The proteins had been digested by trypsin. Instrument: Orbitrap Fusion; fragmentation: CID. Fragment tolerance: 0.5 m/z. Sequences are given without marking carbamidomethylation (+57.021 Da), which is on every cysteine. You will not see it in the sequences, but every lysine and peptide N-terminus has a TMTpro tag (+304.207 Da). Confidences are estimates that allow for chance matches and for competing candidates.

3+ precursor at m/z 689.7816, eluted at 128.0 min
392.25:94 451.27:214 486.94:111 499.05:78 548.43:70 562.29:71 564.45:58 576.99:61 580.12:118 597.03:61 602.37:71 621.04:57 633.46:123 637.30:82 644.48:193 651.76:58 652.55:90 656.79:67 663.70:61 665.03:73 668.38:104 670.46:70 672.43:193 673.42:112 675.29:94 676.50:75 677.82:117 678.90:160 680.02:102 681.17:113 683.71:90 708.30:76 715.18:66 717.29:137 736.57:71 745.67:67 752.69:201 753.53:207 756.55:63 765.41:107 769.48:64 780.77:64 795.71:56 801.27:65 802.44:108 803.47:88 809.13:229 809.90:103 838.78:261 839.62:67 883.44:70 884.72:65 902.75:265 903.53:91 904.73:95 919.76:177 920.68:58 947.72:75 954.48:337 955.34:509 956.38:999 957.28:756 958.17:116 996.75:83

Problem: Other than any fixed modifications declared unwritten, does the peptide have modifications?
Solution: Nope.

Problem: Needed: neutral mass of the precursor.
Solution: By the relation M = (m/z − 1.00728) × 3, M is 2066.323 Da.

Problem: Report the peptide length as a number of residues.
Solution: 11 residues long.

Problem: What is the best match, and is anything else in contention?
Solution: SPLAELGVLKK, very high

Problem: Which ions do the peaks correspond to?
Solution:
451.27,y1
996.75,y3
576.99,y5^2
633.46,y6^2
838.78,y10^2
392.25,b1
602.37,b3
802.44,b5
486.94,b7^2
809.13,b10^2
954.48,b7-18

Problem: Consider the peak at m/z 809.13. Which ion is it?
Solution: That peak, m/z 809.13, is b10^2: the first 10 residues (SPLAELGVLK), charge 2+.

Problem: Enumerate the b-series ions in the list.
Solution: b1, b3, b5, b7 and b10.